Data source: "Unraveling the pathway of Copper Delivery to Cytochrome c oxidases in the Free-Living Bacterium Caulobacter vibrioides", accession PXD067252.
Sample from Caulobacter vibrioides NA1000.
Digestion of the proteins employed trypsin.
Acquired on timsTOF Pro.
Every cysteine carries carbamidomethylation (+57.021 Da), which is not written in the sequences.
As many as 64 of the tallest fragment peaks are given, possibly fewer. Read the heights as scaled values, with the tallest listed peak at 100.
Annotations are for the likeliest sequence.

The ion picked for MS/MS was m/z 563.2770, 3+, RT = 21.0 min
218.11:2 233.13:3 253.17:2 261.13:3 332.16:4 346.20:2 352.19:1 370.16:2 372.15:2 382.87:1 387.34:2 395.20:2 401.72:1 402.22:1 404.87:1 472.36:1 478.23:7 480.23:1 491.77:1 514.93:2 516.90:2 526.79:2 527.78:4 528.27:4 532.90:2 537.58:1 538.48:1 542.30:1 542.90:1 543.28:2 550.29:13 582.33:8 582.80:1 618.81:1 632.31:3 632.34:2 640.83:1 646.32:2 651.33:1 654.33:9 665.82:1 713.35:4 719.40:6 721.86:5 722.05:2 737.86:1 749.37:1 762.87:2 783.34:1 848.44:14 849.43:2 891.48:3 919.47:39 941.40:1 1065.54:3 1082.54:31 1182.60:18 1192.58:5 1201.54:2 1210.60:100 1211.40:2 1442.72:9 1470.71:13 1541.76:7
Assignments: PY-CO internal = 233.13; b2-NH3+ = 253.17; PY internal = 261.13; PYA internal = 332.16; y4+ = 478.23; b6+ = 582.33; b12++ = 654.33; b7+ = 719.40; b14-NH3++ = 762.87; b8+ = 848.44; a9+ = 891.48; b9+ = 919.47; b10+ = 1082.54; a11+ = 1182.60; b11-H2O+ = 1192.58; b11+ = 1210.60; a13+ = 1442.72; b13+ = 1470.71; b14+ = 1541.76
Best hit: LRPSAGHEAYQPYAQ
Reliability: 0.99
Formula: C75H110N22O23
Calculated monoisotopic mass: 1686.8114 Da
Bonds covered: 9 of 14
From protein: Homogentisate 1,2-dioxygenase (hmgA, B8H072)
Peptide ends: one end was not made by the enzyme